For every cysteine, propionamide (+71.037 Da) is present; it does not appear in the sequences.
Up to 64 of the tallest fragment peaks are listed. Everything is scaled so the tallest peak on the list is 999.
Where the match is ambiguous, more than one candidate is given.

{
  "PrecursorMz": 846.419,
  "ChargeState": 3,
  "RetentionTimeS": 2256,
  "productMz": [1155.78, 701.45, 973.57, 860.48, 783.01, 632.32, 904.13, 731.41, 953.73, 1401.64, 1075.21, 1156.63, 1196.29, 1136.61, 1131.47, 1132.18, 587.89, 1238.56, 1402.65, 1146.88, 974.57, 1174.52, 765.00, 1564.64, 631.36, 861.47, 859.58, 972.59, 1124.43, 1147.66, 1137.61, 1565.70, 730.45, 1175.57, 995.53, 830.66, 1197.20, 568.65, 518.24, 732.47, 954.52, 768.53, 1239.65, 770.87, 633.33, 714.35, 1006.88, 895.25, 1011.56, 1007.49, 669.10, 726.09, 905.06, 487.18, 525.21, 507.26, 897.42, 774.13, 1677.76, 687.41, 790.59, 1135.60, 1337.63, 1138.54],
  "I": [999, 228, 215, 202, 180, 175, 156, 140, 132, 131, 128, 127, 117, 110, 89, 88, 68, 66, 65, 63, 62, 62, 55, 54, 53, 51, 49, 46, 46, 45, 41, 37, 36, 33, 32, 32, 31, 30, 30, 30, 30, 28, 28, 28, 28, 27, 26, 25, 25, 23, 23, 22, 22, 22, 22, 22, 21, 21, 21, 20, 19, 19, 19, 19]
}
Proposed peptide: NIPTVNENLENYYLEVNQ[Deamidated]LEK (probable, 85%); else NIPTVNENLENYYLEVN[Deamidated]QLEK (outside chance, 10%)
From protein: Lumican (LUM, P51884); Residues: 268-288; Residues the ladder does not order: N1-I2, P3-V5, N6-E7, N8-L9
Fragment matches under the best match: [(518.24, "y4+"), (632.32, "y5+ +N"), (731.41, "y6+ +V"), (860.48, "y7+ +E"), (973.57, "y8+ +L"), (1136.61, "y9+ +Y"), (1006.88, "y16++"), (1155.78, "y19++ +PTV"), (525.21, "b5+"), (768.53, "b7+ +NE"), (995.53, "b9+ +NL"), (1124.43, "b10+ +E"), (1238.56, "b11+ +N"), (1401.64, "b12+ +Y"), (701.45, "b12++"), (1564.64, "b13+ +Y"), (783.01, "b13++"), (1677.76, "b14+ +L"), (904.13, "b15++ +E"), (953.73, "b16++ +V"), (1075.21, "b18++ +NQ[Deamidated]"), (1131.47, "b19++ +L"), (1196.29, "b20++ +E"), (714.35, "y6-NH3+"), (507.26, "b5-H2O+"), (633.33, "y5+ iso1"), (732.47, "y6+ iso1"), (861.47, "y7+ iso1"), (974.57, "y8+ iso1"), (1137.61, "y9+ iso1"), (1239.65, "b11+ iso1"), (1402.65, "b12+ iso1"), (1565.70, "b13+ iso1")]

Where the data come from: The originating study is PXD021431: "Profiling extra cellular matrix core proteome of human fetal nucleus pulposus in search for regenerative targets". The sample was prepared from Homo sapiens. Sample conditions: material: nucleus pulposus tissue; extract: total protein (RIPA and 2% SDS), SDS-PAGE pre-fractionated. The peptides result from digestion with trypsin. Spectra were acquired by CID fragmentation; the instrument was LTQ Orbitrap Velos. Fragment m/z values are accurate only to about 0.5.